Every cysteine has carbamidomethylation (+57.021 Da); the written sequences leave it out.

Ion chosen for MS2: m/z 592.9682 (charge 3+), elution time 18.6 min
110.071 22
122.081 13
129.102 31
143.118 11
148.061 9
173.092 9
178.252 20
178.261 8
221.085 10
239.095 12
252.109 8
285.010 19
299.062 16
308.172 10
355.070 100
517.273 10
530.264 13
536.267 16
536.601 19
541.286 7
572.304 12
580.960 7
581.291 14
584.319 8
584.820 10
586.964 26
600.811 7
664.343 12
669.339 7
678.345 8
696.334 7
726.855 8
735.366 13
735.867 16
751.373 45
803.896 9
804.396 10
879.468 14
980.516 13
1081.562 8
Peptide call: GLHNHHTTKSFSRTPG
Assignment confidence: 99%
Molecular formula: C76H117N27O23
Cleavages seen: 10 of 15
Precursor neutral mass: 1775.883 Da
Order taken from the database: G1-L2, S12-T14, P15-G16
Ion assignments: y_2 173.092; y_5 517.273; y_6 664.343; y_7 751.373; y_8 879.468; y_9 980.516; y_10 1081.562; y_10^2+ 541.286; y_12^2+ 678.345; y_13^2+ 735.366; y_14^2+ 803.896; y_14^3+ 536.267; b_3 308.172; b_6 696.334; y_11-18^2+ 600.811; y_12-18^2+ 669.339; y_13-17^2+ 726.855; a_2 143.118; p-18^3+ 586.964; int HN 252.109; H immonium 110.071; y_14^3+ M+1 536.601; y_13^2+ M+1 735.867; y_14^2+ M+1 804.396

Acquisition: The specimen is from Homo sapiens. Sample details: material: cell lysate affinity pull-down; extract: anti-HA pull-down. Digestion enzyme: Glu-C. Measured on Orbitrap Fusion Lumos (HCD).